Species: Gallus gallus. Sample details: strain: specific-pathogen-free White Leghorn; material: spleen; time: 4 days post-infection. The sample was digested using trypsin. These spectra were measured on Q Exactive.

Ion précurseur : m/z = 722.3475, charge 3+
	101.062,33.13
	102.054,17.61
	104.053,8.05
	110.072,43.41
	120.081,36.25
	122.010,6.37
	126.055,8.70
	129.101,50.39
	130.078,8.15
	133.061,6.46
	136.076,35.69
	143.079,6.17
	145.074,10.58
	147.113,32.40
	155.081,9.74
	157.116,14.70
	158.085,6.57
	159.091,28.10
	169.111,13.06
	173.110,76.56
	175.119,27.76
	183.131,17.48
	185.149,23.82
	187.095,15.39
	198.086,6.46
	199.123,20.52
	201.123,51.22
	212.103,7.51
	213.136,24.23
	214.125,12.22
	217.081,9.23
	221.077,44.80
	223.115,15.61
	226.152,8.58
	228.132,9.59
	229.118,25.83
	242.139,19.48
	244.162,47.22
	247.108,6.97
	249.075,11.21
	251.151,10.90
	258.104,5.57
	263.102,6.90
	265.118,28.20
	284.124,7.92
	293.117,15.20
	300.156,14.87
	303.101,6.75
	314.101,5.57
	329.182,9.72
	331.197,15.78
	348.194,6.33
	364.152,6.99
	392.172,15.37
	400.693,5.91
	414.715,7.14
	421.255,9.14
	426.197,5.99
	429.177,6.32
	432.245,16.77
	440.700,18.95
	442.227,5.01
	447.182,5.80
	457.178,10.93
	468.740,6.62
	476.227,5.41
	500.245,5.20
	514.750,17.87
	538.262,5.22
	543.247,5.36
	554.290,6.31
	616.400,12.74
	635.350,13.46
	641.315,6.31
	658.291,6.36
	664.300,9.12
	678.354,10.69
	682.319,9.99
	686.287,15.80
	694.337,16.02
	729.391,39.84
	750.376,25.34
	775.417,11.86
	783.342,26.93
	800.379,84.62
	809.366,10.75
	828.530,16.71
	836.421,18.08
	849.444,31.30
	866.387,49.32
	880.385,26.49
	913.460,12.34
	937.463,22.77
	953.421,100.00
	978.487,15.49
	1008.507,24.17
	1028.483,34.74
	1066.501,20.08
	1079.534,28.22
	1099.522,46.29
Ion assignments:
147.113 → y1
244.162 → y2
331.197 → y3
432.245 → y4
694.337 → y6
809.366 → y7
866.387 → y8
953.421 → y9
1066.501 → y10
226.152 → b2
442.227 → b4
658.291 → b6
800.379 → b8
400.693 → b8²⁺
913.460 → b9
1028.483 → b10
514.750 → b10²⁺
1099.522 → b11
129.101 → y1-H2O
783.342 → b8-NH3
392.172 → b8-NH3²⁺
641.315 → b13-H2O²⁺
300.156 → internal AID
329.182 → internal ALSG
364.152 → internal FDT
102.054 → imm E
120.081 → imm F
Proposed sequence: KPTDESAAIDALSGDFDTSPK, very strong, 99%
Modified residues: none
Elemental formula: C92H145N23O37
Intensity explained: 38%
Bonds covered: 15 of 20
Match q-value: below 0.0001
Neutral mass: 2164.021 Da
Order taken from the database: K1-P2, T3-D4, E5-S6, F16-D17